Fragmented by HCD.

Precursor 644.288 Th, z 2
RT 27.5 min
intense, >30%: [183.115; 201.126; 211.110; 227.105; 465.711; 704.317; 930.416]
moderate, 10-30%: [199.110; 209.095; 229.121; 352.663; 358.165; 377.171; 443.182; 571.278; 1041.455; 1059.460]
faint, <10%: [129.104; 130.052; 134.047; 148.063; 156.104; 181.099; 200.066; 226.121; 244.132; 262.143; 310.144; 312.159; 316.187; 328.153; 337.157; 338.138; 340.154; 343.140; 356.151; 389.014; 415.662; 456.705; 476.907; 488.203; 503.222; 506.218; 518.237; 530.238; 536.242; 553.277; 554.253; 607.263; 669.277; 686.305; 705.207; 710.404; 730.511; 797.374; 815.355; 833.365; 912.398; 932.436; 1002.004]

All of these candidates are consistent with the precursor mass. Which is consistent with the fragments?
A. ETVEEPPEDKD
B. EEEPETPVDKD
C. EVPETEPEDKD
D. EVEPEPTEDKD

D fits best.

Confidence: confident
Peak annotations: [(704.317, "y6"), (930.416, "y8"), (201.126, "a2"), (227.105, "EP internal"), (465.711, "y8++"), (211.110, "b2-H2O"), (229.121, "b2"), (1041.455, "y9-H2O"), (1059.460, "y9"), (199.110, "PT internal"), (571.278, "PTEDK internal"), (377.171, "y3"), (443.182, "PTED internal"), (358.165, "b3"), (352.663, "y6++"), (209.095, "EP-H2O internal"), (669.277, "PEPTED internal"), (262.143, "y2"), (815.355, "y7-H2O"), (340.154, "b3-H2O"), (686.305, "y6-H2O"), (607.263, "y5"), (181.099, "PT-H2O internal"), (338.138, "EPE-H2O internal"), (833.365, "y7"), (328.153, "EPT internal"), (506.218, "y4"), (310.144, "EPT-H2O internal"), (244.132, "y2-H2O"), (488.203, "y4-H2O"), (456.705, "y8-H2O++"), (530.238, "y9++"), (554.253, "PEPTE internal"), (912.398, "y8-H2O"), (356.151, "EPE internal"), (134.047, "y1")]